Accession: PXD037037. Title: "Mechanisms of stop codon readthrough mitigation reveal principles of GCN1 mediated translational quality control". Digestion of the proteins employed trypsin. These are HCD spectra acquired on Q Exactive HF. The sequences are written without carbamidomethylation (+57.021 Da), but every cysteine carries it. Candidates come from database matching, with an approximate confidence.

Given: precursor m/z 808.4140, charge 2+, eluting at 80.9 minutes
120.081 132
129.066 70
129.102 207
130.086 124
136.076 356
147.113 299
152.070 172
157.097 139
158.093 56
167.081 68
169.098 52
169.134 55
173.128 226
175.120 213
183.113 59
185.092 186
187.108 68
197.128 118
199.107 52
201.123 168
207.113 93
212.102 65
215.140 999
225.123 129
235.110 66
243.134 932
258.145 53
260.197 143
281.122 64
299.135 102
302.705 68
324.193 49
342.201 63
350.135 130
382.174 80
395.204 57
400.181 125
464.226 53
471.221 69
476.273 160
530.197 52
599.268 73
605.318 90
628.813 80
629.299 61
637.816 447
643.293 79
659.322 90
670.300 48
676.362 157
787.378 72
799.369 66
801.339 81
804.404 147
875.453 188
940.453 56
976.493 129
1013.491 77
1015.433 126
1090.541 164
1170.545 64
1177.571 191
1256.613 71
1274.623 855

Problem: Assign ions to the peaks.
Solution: 147.113 (y(1)) | 260.197 (y(2)) | 476.273 (y(4)) | 605.318 (y(5)) | 804.404 (y(7)) | 875.453 (y(8)) | 976.493 (y(9)) | 1090.541 (y(10)) | 1177.571 (y(11)) | 1274.623 (y(12)) | 637.816 (y(12)^2+) | 243.134 (b(2)) | 342.201 (b(3)) | 129.102 (y(1)-H2O) | 130.086 (y(1)-NH3) | 659.322 (y(6)-NH3) | 787.378 (y(7)-NH3) | 1256.613 (y(12)-H2O) | 628.813 (y(12)-H2O^2+) | 629.299 (y(12)-NH3^2+) | 225.123 (b(2)-H2O) | 324.193 (b(3)-H2O) | 215.140 (a(2)) | 157.097 (PS-CO internal) | 167.081 (PS-H2O internal) | 169.134 (VP-CO internal) | 185.092 (PS internal) | 197.128 (VP internal) | 281.122 (PSN-H2O internal) | 299.135 (PSN internal) | 400.181 (PSNT internal) | 471.221 (PSNTA internal)

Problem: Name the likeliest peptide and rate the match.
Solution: EIVPSNTAQAESEIK
ID confidence: 99%

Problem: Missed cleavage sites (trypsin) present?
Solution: No missed sites.

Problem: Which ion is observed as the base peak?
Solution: The signal at m/z 215.140 corresponds to a(2), namely the first 2 residues (EI), charge 1+, minus CO.

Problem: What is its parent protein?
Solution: Ras GTPase-activating protein-binding protein gtbp-1 (gtbp-1, Q21351, Caenorhabditis elegans), residues 336 to 350.